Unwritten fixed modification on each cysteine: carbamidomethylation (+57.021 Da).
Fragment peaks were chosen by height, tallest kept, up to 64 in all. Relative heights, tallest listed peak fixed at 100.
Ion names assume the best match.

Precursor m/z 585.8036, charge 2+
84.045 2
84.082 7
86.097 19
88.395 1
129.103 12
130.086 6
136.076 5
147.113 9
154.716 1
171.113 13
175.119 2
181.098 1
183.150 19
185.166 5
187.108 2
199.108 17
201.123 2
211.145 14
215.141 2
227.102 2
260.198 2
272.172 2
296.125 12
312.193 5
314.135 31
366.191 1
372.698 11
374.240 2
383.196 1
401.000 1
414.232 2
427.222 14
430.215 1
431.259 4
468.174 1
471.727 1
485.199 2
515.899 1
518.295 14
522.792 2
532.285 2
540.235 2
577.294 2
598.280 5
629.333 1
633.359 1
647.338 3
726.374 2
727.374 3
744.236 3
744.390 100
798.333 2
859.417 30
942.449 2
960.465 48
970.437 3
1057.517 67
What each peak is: 147.113 y1 +K, 260.198 y2 +L, 374.240 y3 +N, 431.259 y4 +G, 518.295 y5 +S, 647.338 y6 +E, 744.390 y7 +P, 372.698 y7++, 859.417 y8 +D, 430.215 y8++, 960.465 y9 +T, 1057.517 y10 +P, 211.145 b2 +LP, 312.193 b3 +T, 427.222 b4 +D, 129.103 y1-H2O, 130.086 y1-NH3, 414.232 y4-NH3, 726.374 y7-H2O, 942.449 y9-H2O, 471.727 y9-H2O++, 183.150 a2, 577.294 precursor-NH3++, 171.113 int. PT-CO, 181.098 int. PT-H2O, 199.108 int. PT, 227.102 int. PE, 296.125 int. PTD-H2O, 314.135 int. PTD, 485.199 int. PESGN, 540.235 int. PTDPE, 598.280 int. PESGNL, 84.045 E-H2O immonium, 84.082 K-NH3 immonium, 86.097 L/I immonium
Proposed peptide: LPTDPESGNLK
Assignment confidence: very high, 99%
Modifications: none | Calculated monoisotopic mass: 1169.5928 Da | Precursor mass error: -0.1 ppm | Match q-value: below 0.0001 | Source protein: RRM domain-containing protein (BJF96_g4806, A0A2J8C4H8) | Taxon: Verticillium dahliae | Observed mass: 1169.593 Da | Stretches of unproven order: none

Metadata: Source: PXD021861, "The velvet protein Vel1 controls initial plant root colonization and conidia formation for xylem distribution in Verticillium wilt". Organism(s): Verticillium dahliae JR2. Sample conditions: strain: JR2; material: mycelium; medium: potato dextrose medium; time: 72 h growth; extract: GFP-Trap affinity pull-down. Enzymatic digestion was performed using trypsin. Acquired on Q Exactive HF. Where isotope peaks gave a fragment's charge, it was converted to its singly charged m/z.